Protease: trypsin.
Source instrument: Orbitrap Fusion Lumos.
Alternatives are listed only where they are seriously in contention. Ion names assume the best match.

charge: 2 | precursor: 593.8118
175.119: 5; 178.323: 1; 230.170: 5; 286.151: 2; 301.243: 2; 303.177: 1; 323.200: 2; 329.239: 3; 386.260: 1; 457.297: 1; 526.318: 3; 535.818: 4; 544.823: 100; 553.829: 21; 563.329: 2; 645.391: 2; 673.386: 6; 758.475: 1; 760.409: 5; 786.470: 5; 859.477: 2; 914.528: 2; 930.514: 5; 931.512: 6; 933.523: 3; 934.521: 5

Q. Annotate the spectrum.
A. 175.119 (y1) | 230.170 (whole tag) | 286.151 (y2-NH3) | 301.243 (a1) | 303.177 (y2) | 329.239 (b1) | 386.260 (b2) | 457.297 (b3) | 526.318 (b4-H3PO4) | 544.823 (precursor-H3PO4++) | 563.329 (y4) | 673.386 (b5-H3PO4) | 760.409 (y7-H3PO4) | 786.470 (b6-H3PO4) | 914.528 (b7-H3PO4)

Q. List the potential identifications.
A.
  [TMT6plex]-VGAS[Phospho]FLQR - 99%

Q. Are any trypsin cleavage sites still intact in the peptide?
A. Missed sites: 0.

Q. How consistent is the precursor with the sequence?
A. The theoretical m/z is 593.8128, which gives an error of -1.7 ppm.